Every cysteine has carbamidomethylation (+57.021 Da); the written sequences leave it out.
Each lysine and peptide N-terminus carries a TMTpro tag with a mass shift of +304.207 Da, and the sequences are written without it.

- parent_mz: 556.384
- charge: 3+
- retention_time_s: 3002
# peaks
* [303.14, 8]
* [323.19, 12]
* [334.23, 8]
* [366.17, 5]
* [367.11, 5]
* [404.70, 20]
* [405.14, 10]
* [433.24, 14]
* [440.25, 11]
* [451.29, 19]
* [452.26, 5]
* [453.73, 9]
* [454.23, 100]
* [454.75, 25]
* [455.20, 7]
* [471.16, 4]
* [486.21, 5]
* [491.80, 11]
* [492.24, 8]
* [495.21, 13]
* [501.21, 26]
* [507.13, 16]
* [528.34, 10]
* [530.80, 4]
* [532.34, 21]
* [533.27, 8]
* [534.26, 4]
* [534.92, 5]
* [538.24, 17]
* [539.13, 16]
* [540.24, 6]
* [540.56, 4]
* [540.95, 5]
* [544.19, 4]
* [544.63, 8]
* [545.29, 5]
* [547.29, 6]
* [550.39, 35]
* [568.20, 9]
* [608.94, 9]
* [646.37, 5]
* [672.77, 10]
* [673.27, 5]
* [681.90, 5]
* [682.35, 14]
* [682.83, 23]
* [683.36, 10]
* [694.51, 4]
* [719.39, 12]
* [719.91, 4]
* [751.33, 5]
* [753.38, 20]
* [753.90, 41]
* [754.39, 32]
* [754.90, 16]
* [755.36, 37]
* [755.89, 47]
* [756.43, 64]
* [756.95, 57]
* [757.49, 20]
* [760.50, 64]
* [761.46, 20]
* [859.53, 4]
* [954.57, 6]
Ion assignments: [(404.70, "b2++"), (433.24, "y1-H2O"), (451.29, "y1"), (452.26, "y1 iso1"), (454.23, "b3++"), (532.34, "y2-H2O"), (533.27, "y2-H2O iso1"), (550.39, "y2"), (608.94, "b6++"), (760.50, "y4"), (761.46, "y4 iso1"), (859.53, "y5")]
Best hit: AKVPIVK
Conf.: very strong, 98%
Formula: C60[13C]21H142N12[15N]6O17; Calculated mass: 1666.1327 Da; Share of listed intensity explained: 31%; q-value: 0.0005; Neutral mass: 1666.130 Da; Residues whose order the peaks leave open: A1-K2, P4-I5

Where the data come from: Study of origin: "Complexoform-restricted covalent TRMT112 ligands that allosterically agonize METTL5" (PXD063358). The sample material stems from Homo sapiens. Proteolysis: trypsin. The technique used to fragment the peptides was CID. Fragments were measured at unit resolution, so match them within 0.5 m/z.